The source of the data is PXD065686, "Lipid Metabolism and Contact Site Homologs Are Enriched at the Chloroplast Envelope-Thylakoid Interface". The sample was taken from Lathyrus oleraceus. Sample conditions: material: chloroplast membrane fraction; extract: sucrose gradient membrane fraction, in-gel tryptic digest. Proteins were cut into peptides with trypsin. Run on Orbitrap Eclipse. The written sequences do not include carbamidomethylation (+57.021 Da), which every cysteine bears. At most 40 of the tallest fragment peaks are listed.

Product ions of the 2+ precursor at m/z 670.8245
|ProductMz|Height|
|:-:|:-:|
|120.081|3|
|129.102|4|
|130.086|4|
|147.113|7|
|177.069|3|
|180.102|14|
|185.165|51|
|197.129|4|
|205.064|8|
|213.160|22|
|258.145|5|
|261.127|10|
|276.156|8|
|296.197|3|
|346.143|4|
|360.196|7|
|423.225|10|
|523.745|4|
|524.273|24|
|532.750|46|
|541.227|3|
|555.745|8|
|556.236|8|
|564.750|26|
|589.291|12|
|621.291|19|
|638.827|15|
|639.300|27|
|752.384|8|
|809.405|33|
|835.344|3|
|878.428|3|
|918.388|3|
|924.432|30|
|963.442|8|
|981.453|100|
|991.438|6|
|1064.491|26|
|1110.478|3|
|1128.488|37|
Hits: {"VLM[+15.9949]GN[+0.9840]GIDTFEK": "99%"}
Modified residues: oxidation on M3 and deamidation on N5 | Mass error: +1.1 ppm | Matched intensity: 93% | Cleavages seen: 11 of 11 | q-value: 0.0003 | Protein: DUF1990 domain-containing protein (KIW84_043125, A0A9D5AU14) | Protein positions: 59-70 | Measured neutral mass: 1339.634 Da | Order not fixed by the main ion series: none
Annotated peaks: 147.113: y1 | 276.156: y2 | 423.225: y3 | 524.273: y4 | 639.300: y5 | 752.384: y6 | 809.405: y7 | 924.432: y8 | 981.453: y9 | 1128.488: y10 | 564.750: y10++ | 621.291: y11++ | 213.160: b2 | 360.196: b3 | 129.102: y1-H2O | 130.086: y1-NH3 | 258.145: y2-H2O | 963.442: y9-H2O | 1064.491: y10-CH4SO | 1110.478: y10-H2O | 532.750: y10-CH4SO++ | 555.745: y10-H2O++ | 556.236: y10-NH3++ | 589.291: y11-CH4SO++ | 296.197: b3-CH4SO | 185.165: a2 | 638.827: precursor-CH4SO++ | 177.069: internal-M[+15.9949]G-CO | 205.064: internal-M[+15.9949]G | 261.127: internal-LM[+15.9949] | 120.081: immonium F